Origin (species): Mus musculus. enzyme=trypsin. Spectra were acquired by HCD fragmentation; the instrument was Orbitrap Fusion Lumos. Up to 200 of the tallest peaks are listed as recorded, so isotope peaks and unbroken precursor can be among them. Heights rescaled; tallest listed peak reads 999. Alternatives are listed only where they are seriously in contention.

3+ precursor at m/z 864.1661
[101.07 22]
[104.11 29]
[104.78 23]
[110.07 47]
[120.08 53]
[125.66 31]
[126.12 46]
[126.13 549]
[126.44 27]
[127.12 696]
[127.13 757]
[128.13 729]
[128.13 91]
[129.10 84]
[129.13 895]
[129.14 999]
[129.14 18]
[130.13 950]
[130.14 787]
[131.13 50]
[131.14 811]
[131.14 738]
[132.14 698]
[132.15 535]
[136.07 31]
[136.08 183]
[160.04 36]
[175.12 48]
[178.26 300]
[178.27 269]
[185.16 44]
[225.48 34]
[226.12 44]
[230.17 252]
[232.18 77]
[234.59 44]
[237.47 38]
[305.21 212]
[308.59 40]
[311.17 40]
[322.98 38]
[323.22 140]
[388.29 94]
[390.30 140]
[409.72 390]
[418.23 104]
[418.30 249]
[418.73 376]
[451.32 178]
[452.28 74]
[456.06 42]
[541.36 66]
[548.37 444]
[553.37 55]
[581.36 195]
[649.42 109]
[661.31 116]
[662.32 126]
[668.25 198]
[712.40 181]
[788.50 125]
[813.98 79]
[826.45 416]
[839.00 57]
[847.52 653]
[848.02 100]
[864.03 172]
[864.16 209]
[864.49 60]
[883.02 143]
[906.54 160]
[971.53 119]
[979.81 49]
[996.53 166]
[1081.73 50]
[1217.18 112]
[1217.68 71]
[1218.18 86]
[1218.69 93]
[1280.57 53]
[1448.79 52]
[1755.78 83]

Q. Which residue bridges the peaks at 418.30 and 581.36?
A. The peaks are 163.06 apart, matching tyrosine (Y) with residue mass 163.06.

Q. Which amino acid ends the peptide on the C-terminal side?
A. K, lysine.

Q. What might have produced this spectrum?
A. [TMTpro]-LYMNPGAESELK[TMTpro]TPK[TMTpro] - almost certain, 99%

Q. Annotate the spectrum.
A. 451.32 -> y1; 548.37 -> y2; 649.42 -> y3; 1081.73 -> y4; 541.36 -> y4++; 883.02 -> y11++; 418.30 -> b1; 581.36 -> b2; 712.40 -> b3; 826.45 -> b4; 971.53 -> b12++; 390.30 -> a1; 553.37 -> a2; 864.16 -> prec+++; 226.12 -> int(PGA); 136.08 -> immonium Y; 305.21 -> tag ion; 126.12 -> reporter ion; 126.13 -> reporter ion; 127.12 -> reporter ion; 127.13 -> reporter ion; 128.13 -> reporter ion; 128.13 -> reporter ion; 129.13 -> reporter ion; 129.14 -> reporter ion; 129.14 -> reporter ion; 130.13 -> reporter ion; 130.14 -> reporter ion; 131.13 -> reporter ion; 131.14 -> reporter ion; 131.14 -> reporter ion; 132.14 -> reporter ion; 132.15 -> reporter ion; 864.49 -> prec+++ isotope

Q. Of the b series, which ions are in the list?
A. b1, b2, b3, b4 and b12.

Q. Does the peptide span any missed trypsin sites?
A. 1, on the C-terminal side of K12.

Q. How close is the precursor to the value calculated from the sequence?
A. The theoretical value, m/z 864.1625, yields a relative error of +4.1 ppm.